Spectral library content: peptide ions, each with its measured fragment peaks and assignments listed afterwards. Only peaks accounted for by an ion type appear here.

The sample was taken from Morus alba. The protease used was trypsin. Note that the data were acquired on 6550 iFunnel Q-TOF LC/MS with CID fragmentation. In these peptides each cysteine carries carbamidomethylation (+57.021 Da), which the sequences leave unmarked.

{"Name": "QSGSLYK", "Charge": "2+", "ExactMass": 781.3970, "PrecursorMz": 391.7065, "ions": {"84.044": [0.05, "immonium Q-NH3"], "86.094": [0.08, "immonium L/I"], "130.084": [0.17, "y1-NH3"], "136.074": [0.09, "immonium Y"], "147.113": [0.12, "y1"], "292.164": [0.10, "y2-H2O"], "310.174": [0.32, "y2"], "343.119": [0.07, "b4-NH3"], "382.701": [1.00, "precursor-H2O(2+)"], "383.197": [0.46, "precursor-NH3(2+)"], "423.259": [0.06, "y3"], "567.309": [0.25, "y5"]}}
Certainty: high, 90%

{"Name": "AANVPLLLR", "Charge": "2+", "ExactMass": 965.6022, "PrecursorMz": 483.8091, "ions": {"70.065": [0.08, "immonium P"], "72.080": [0.23, "immonium V"], "86.095": [0.11, "immonium L/I"], "87.055": [0.20, "immonium N"], "143.081": [0.18, "b2"], "175.117": [0.04, "y1"], "257.123": [0.39, "b3"], "306.218": [0.05, "y5(2+)"], "356.193": [0.26, "b4"], "436.221": [0.08, "b5-NH3"], "474.799": [0.03, "precursor-H2O(2+)"], "475.292": [0.03, "precursor-NH3(2+)"], "514.375": [0.07, "y4"], "611.422": [1.00, "y5"], "824.531": [0.08, "y7"]}}
Certainty: high, 95%

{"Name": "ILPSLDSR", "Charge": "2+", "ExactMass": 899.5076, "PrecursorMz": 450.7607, "ions": {"70.064": [0.16, "immonium P"], "86.096": [0.65, "immonium L/I"], "158.090": [0.09, "y1-NH3"], "175.119": [0.07, "y1"], "199.180": [0.40, "a2"], "227.176": [0.44, "b2"], "262.150": [0.24, "y2"], "337.677": [1.00, "y6(2+)"], "411.259": [0.04, "b4"], "490.262": [0.04, "y4"], "577.294": [0.09, "y5"], "674.344": [0.60, "y6"], "787.444": [0.05, "y7"]}}
Certainty: very high, 99%

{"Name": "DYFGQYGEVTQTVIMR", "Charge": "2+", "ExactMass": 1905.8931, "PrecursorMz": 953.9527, "ions": {"84.043": [0.17, "immonium E-H2O"], "120.082": [0.87, "immonium F"], "136.077": [0.39, "immonium Y"], "175.117": [0.21, "y1"], "251.102": [0.39, "a2"], "279.094": [0.16, "b2"], "306.155": [0.19, "y2"], "368.161": [0.36, "int(YFG)"], "419.245": [0.24, "y3"], "426.160": [0.22, "b3"], "465.167": [0.15, "b4-H2O"], "483.186": [0.21, "b4"], "496.213": [0.21, "int(YFGQ)"], "518.301": [0.28, "y4"], "619.351": [0.21, "y5"], "747.423": [0.51, "y6"], "774.308": [0.51, "b6"], "814.904": [0.64, "y14(2+)"], "848.466": [0.34, "y7"], "945.445": [0.17, "precursor-NH3(2+)"], "947.545": [0.56, "y8"], "1076.580": [0.37, "y9"], "1133.589": [1.00, "y10"], "1296.650": [0.35, "y11"], "1389.589": [0.20, "b12"]}}
Certainty: very high, 99%

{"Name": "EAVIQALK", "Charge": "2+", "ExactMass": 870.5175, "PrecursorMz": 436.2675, "ions": {"72.081": [0.74, "immonium V"], "84.044": [0.23, "immonium E-H2O"], "84.080": [0.08, "immonium K-NH3"], "86.096": [1.00, "immonium L/I"], "87.098": [0.08, "immonium L/I+i"], "129.101": [0.21, "y1-H2O"], "147.112": [0.07, "y1"], "183.074": [0.43, "b2-H2O"], "201.089": [0.16, "b2"], "242.147": [0.06, "int(IQ)"], "260.194": [0.12, "y2"], "282.142": [0.35, "b3-H2O"], "327.718": [0.10, "y6-NH3(2+)"], "331.229": [0.25, "y3"], "336.223": [0.19, "y6(2+)"], "341.217": [0.11, "int(VIQ)"], "395.224": [0.14, "b4-H2O"], "442.270": [0.14, "y4-NH3"], "459.293": [0.87, "y4"], "523.286": [0.09, "b5-H2O"], "555.358": [0.08, "y5-NH3"], "572.378": [0.33, "y5"], "594.316": [0.07, "b6-H2O"], "671.447": [0.24, "y6"], "742.476": [0.06, "y7"]}}
Certainty: very high, 99%